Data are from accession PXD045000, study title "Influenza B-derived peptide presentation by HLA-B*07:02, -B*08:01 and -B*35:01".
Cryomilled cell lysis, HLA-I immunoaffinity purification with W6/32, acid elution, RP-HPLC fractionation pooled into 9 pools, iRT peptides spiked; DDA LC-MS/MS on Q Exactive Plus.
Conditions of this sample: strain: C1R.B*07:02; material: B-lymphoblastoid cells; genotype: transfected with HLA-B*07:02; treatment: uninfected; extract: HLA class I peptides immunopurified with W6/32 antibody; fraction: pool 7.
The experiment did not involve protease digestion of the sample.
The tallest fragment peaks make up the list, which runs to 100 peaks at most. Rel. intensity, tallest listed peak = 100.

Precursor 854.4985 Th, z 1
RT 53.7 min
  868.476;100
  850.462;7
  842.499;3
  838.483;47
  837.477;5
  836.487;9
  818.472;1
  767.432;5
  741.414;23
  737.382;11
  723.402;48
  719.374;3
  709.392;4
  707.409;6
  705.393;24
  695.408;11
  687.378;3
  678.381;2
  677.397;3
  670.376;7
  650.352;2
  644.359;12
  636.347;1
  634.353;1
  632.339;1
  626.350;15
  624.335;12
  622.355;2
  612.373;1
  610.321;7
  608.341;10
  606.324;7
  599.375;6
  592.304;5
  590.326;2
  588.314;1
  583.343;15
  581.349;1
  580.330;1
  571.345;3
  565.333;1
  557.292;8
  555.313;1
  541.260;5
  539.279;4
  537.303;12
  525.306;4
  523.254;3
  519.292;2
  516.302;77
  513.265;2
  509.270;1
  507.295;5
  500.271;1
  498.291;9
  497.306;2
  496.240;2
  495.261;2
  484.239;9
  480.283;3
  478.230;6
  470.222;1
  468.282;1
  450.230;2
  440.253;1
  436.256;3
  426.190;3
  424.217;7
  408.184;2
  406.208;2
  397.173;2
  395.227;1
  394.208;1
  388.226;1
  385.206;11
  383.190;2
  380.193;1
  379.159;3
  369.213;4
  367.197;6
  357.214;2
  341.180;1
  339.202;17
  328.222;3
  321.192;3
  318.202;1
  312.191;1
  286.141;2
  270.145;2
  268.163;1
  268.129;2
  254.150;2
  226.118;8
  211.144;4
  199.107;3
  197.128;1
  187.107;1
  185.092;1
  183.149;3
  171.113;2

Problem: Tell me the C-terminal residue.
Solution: Residue: leucine or isoleucine (L/I).

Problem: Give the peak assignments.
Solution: y3 318.202, y5 516.302, y6 644.359, y7 741.414, b2 211.144, b3 339.202, b4 436.256, b5 537.303, b6 624.335, b7 723.402, y5-H2O 498.291, y6-H2O 626.350, b5-H2O 519.292, b6-H2O 606.324, b7-H2O 705.393, a2 183.149, a7 695.408, parent-H2O 836.487, parent-NH3 837.477, internal PT-CO 171.113, internal SV 187.107, internal PT 199.107, internal PQ 226.118, internal PTS-H2O 268.129, internal PTS 286.141, internal PTSV 385.206, internal PQPT 424.217, internal PQPTSV 610.321

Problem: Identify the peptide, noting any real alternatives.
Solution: LPQPTSVL
Confidence: confident, 99%
Not ruled out: none

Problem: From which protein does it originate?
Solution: Cyclin-F (CCNF, P41002), residues 721 to 728.

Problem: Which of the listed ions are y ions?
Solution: y3, y5, y6 and y7.

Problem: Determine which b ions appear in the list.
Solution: b2, b3, b4, b5, b6 and b7.

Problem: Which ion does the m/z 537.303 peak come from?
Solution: That's b5 at m/z 537.303, in other words the first 5 residues (LPQPT), charge 1+.